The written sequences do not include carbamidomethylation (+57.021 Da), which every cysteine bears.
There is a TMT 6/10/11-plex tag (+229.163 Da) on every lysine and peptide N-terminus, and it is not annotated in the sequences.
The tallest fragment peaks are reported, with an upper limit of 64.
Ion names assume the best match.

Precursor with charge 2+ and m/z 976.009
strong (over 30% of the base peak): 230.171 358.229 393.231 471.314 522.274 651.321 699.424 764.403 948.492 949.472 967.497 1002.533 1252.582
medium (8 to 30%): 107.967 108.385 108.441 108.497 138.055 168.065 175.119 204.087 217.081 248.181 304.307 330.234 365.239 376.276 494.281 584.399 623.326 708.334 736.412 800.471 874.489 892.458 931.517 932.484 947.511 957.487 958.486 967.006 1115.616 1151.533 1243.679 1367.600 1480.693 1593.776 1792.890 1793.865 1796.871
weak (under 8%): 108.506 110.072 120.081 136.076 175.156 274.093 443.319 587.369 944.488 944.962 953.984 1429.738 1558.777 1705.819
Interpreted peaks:
| m/z | ion |
|---|---|
| 120.081 | Imm-F |
| 175.119 | y(1) |
| 217.081 | int. DT |
| 230.171 | cleaved tag |
| 330.234 | a(1) |
| 358.229 | b(1) |
| 443.319 | a(2) |
| 471.314 | b(2) |
| 584.399 | b(3) |
| 699.424 | b(4) |
| 708.334 | y(6) |
| 800.471 | b(5) |
| 949.472 | y(8) |
| 967.006 | prec-H2O^2+ |
| 967.497 | prec-NH3^2+ |
| 1002.533 | b(7) |
| 1115.616 | b(8) |
| 1151.533 | y(10) |
| 1243.679 | b(9) |
| 1252.582 | y(11) |
| 1367.600 | y(12) |
| 1429.738 | b(11) |
| 1480.693 | y(13) |
| 1558.777 | b(12) |
| 1593.776 | y(14) |
Matches:
  QLLDTSDIQGEEFAR | 99%
Modifications: only the fixed ones
Intensity explained: 46%
Protein match: Receptor-interacting serine/threonine-protein kinase 2 (Ripk2, A6IIB5)
Residues: 488-502
Measured neutral mass: 1950.003 Da
Stretches of unproven order: S6-D7, G10-E11, F13-A14

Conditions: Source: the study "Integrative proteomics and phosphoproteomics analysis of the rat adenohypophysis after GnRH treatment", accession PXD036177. Organism(s): Rattus norvegicus. Sample conditions: material: adenohypophysis; multiplexed conditions: negative control and GnRH (gonadorelin) treated. Enzyme used for proteolysis: trypsin. Fragmentation by HCD; spectra measured on Q Exactive HF.